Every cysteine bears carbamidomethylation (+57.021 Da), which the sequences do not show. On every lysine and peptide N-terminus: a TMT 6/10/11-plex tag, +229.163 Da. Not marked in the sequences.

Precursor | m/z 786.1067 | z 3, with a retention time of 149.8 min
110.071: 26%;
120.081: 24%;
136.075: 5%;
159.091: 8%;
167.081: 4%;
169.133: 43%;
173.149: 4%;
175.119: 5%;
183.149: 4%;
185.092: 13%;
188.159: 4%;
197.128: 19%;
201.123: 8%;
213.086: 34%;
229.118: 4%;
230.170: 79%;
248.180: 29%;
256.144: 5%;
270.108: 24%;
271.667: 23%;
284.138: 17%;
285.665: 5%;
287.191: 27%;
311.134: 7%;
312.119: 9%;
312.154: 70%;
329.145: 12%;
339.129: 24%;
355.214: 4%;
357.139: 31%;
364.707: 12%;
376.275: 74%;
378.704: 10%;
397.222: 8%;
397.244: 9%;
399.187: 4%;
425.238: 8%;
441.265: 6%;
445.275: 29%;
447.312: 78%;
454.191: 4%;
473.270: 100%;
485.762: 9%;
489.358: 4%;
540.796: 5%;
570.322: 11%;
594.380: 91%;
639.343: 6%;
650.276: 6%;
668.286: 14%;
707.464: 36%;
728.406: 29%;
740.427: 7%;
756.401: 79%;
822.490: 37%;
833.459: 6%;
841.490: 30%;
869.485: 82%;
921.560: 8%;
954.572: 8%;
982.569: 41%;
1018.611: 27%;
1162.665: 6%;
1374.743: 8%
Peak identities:
b2+ 473.270
y3+ 594.380
b5+ 869.485
tag ion 230.170
b4+ 756.401
y2+ 447.312
y1+ 376.275
PVD internal 312.154
PV-CO internal 169.133
b6+ 982.569
y5+ 822.490
y4+ 707.464
PD internal 213.086
PDGS internal 357.139
a5+ 841.490
a2+ 445.275
a4+ 728.406
y7+ 1018.611
b1+ 287.191
F immonium 120.081
PDG internal 270.108
PV internal 197.128
WP internal 284.138
SP internal 185.092
b3+ 570.322
y11+ 1374.743
PWL internal 397.222
PVDI internal 425.238
DI-CO internal 201.123
W immonium 159.091
a6+ 954.572
y6+ 921.560
y9+ 1162.665
y10++ 639.343
WP-CO internal 256.144
SPVD internal 399.187
SP-H2O internal 167.081
PDGSP internal 454.191
DI internal 229.118
Peptide: GWPWLLPDGSPVDIFAK
Confidence in the match: 0.99
Modified residues: only the fixed ones
Chemical formula: C109[13C]8H172N22[15N]2O27
Mass error: -2.1 ppm
Matched intensity: 83%
Bond coverage: 15 of 16
Source protein: Parafibromin (Cdc73, Q8JZM7)
Organism: Mus musculus

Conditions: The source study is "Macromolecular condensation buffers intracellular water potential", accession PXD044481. The material is from Mus musculus. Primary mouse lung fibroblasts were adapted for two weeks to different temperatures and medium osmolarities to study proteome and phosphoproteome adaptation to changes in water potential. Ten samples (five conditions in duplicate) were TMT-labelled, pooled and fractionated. Sample details: material: primary lung fibroblasts; tmt channels: control, hypoosmotic, hyperosmotic, low temperature, high temperature (duplicates) mixed in one run. Peptides were generated by digestion with trypsin. These are HCD spectra acquired on Q Exactive.